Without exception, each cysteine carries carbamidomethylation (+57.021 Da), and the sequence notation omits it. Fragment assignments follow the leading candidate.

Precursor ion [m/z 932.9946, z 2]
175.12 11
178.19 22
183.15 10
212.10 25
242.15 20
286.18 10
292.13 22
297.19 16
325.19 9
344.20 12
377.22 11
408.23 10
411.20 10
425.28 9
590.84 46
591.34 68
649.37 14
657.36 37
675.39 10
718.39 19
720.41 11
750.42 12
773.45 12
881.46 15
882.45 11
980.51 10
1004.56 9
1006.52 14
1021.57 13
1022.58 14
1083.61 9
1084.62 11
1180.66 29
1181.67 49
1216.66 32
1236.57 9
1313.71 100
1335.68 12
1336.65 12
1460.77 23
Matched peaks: y8 1006.52 | y10 1216.66 | y11 1313.71 | y11++ 657.36 | y12 1460.77 | b3 242.15 | int(GAY) 292.13
Candidate peptides:
* IGAYFPPLSLEELRPY (prob. 90%)
Mods: none
Error: -1.3 ppm
Species: Homo sapiens
Neutral mass: 1863.975 Da
Specificity: one end was not made by the enzyme

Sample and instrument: Source organism: Homo sapiens. Sample conditions: material: retinal pigment epithelium, organelle-enriched fraction; clinical group: early AMD (Minnesota Grading System stage 2). Digestion protease: trypsin. Data were collected on Orbitrap Fusion Lumos.